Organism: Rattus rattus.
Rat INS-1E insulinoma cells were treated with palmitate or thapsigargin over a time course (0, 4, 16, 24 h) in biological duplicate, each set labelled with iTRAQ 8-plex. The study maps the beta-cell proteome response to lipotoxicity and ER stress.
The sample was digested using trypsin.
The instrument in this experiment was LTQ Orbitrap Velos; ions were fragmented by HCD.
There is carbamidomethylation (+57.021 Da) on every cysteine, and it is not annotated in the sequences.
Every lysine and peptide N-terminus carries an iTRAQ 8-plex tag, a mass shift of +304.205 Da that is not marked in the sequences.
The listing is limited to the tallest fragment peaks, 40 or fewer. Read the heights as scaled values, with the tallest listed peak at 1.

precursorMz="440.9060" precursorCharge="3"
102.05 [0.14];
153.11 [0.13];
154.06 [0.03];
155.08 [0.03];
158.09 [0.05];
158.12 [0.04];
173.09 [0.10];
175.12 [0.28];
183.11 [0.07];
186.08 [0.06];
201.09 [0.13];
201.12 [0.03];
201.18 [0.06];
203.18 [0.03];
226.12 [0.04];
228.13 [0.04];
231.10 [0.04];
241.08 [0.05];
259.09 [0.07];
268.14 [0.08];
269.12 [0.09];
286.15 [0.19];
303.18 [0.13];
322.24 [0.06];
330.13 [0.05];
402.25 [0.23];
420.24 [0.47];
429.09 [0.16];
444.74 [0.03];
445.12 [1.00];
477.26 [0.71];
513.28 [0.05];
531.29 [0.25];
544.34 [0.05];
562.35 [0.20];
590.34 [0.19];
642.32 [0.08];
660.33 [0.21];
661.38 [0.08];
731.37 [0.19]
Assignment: DGLAEEVQR (prob. 0.99)
Modified residues: only the fixed ones
Calculated mass: 1319.6988 Da
Mass error: -2.0 ppm
Cleavages seen: 8 of 8
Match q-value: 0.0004
Neutral mass: 1319.696 Da
Peak annotations:
- 477.26: b2
- 420.24: b1
- 175.12: y1
- 531.29: y4
- 402.25: y3
- 660.33: y5
- 562.35: a3
- 731.37: y6
- 590.34: b3
- 286.15: y2-NH3
- 102.05: imm E
- 303.18: y2
- 201.09: AE internal
- 173.09: AE-CO internal
- 661.38: b4
- 642.32: y5-H2O
- 259.09: EE internal
- 241.08: EE-H2O internal
- 330.13: AEE internal
- 513.28: y4-H2O
- 158.09: y1-NH3
- 228.13: VQ internal
- 231.10: EE-CO internal